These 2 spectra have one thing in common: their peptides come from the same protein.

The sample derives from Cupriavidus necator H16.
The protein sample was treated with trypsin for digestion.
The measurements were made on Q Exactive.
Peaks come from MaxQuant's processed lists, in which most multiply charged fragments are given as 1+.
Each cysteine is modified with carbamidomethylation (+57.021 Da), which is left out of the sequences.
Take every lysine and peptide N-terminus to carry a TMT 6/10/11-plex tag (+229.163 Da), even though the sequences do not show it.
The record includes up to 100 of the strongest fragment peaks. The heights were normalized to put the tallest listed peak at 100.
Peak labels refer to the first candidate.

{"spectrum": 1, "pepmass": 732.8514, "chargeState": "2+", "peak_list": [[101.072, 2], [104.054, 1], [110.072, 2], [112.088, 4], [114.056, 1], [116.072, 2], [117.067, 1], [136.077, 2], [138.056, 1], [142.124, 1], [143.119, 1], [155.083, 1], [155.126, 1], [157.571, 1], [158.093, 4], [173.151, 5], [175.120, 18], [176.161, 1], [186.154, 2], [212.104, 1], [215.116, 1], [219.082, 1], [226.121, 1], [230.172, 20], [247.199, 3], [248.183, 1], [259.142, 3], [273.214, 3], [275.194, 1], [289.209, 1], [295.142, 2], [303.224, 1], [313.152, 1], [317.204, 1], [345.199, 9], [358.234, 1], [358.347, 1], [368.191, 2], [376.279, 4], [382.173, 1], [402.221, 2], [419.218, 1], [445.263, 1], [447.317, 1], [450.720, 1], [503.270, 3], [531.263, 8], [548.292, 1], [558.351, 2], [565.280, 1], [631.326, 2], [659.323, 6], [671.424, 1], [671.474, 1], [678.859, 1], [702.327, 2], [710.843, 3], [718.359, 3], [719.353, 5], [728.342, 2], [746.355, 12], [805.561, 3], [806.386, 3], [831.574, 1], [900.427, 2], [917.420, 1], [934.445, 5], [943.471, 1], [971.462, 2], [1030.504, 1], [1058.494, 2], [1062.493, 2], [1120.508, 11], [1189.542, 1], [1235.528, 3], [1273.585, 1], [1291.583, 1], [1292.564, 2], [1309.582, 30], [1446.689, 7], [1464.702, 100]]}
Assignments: 175.120 (y1), 565.280 (y5), 719.353 (y7), 806.386 (y8), 934.445 (y9), 1120.508 (y11), 345.199 (b1), 402.221 (b2), 531.263 (b3), 659.323 (b4), 746.355 (b5), 900.427 (b7), 971.462 (b8), 1058.494 (b9), 1189.542 (b10), 158.093 (y1-NH3), 259.142 (y2-NH3), 702.327 (y7-NH3), 917.420 (y9-NH3), 728.342 (b5-H2O), 317.204 (a1), 503.270 (a3), 631.326 (a4), 718.359 (a5), 943.471 (a8), 1030.504 (a9), 1464.702 (precursor), 226.121 (internal-PGA), 295.142 (internal-QSP-H2O), 313.152 (internal-QSP), 101.072 (Imm-Q), 104.054 (Imm-M), 112.088 (Imm-R-NH3), 230.172 (cleaved tag)
Peptide matches:
#1 DGEQSPGASMTR (very strong, 99%)

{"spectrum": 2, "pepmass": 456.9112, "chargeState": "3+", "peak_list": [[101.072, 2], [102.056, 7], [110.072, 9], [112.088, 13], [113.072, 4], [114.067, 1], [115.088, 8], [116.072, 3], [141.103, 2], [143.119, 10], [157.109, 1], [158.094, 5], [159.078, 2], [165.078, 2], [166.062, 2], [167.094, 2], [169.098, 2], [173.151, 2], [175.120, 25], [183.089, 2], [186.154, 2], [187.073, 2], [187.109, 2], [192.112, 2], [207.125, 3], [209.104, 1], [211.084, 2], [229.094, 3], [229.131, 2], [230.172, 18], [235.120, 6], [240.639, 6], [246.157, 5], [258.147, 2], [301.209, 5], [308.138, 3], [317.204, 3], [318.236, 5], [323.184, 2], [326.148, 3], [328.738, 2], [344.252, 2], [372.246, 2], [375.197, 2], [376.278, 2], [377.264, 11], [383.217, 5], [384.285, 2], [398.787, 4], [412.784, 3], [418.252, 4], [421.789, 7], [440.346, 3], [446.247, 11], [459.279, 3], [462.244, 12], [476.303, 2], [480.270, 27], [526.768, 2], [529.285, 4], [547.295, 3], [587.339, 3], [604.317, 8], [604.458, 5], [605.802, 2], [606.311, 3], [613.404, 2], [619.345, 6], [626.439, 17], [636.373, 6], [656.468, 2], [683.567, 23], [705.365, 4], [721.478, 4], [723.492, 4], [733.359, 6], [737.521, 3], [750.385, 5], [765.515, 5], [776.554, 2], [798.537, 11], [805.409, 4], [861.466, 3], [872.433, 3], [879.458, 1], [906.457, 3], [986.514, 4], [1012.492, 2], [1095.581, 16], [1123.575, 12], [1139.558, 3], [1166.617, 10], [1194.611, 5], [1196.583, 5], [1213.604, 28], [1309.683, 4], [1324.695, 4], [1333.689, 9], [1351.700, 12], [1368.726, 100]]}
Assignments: 175.120 (y1), 246.157 (y2), 383.217 (y3), 192.112 (y3^2), 480.270 (y4), 240.639 (y4^2), 636.373 (y5), 462.244 (y8^2), 526.768 (y9^2), 317.204 (b1), 446.247 (b2), 547.295 (b3), 604.317 (b4), 733.359 (b5), 986.514 (b7), 1123.575 (b8), 1194.611 (b9), 157.109 (y1-H2O), 158.094 (y1-NH3), 229.131 (y2-NH3), 619.345 (y5-NH3), 805.409 (y7-NH3), 906.457 (y8-NH3), 529.285 (b3-H2O), 872.433 (b6-NH3), 418.252 (a2), 705.365 (a5), 1095.581 (a8), 1166.617 (a9), 1368.726 (precursor), 102.056 (Imm-E), 110.072 (Imm-H), 112.088 (Imm-R-NH3), 230.172 (cleaved tag)
Peptide matches:
#1 SETGERPHAR (very strong, 99%)

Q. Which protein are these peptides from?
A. 2-isopropylmalate synthase (leuA, Q0KCT8).

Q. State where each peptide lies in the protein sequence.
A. DGEQSPGASMTR (14-25), SETGERPHAR (402-411).

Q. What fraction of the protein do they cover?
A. Residues covered: 22; residues in the protein: 513; coverage: 4%.